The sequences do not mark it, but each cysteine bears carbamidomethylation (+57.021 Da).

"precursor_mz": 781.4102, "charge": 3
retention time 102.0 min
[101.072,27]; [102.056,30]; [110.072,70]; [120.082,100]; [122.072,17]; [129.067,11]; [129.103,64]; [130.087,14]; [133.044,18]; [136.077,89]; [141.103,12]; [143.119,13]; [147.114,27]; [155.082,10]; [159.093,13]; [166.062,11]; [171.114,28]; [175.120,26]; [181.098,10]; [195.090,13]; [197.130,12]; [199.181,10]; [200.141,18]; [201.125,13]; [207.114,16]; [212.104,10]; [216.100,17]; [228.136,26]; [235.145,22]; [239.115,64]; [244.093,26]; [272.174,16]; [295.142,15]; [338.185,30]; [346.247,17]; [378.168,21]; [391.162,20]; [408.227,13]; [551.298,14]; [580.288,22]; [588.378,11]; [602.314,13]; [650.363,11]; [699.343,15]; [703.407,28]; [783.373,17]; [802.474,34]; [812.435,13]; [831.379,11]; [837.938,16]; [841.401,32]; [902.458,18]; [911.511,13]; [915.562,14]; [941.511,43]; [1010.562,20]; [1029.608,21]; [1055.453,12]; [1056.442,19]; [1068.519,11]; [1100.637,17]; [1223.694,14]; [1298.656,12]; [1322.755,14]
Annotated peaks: 147.114: y1 +K | 346.247: y3 +AK | 588.378: y5 +EI | 703.407: y6 +D | 802.474: y7 +V | 915.562: y8 +L | 1029.608: y9 +N | 1100.637: y10 +A | 837.938: y15++ | 902.458: y16++ +E | 171.114: b2 +LG | 228.136: b3 +G | 129.103: y1-H2O | 130.087: y1-NH3 | 408.227: b5-H2O | 143.119: a2 | 200.141: a3 | 212.104: int(GGP) | 101.072: immonium Q | 102.056: immonium E
Candidate: LGGPTLESTEEQANLVDEIAKK (99%)
Elemental formula: C100H168N26O38; Calculated mass: 2341.2013 Da; Measured neutral mass: 2341.209 Da

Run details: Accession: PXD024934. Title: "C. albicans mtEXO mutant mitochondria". The material is from Candida albicans. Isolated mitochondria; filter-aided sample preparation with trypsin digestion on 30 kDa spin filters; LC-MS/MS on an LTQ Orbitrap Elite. Experimental condition: material: isolated mitochondria; extract: FASP trypsin digest. The digest was prepared with trypsin. Data were collected with HCD fragmentation on LTQ Orbitrap Elite.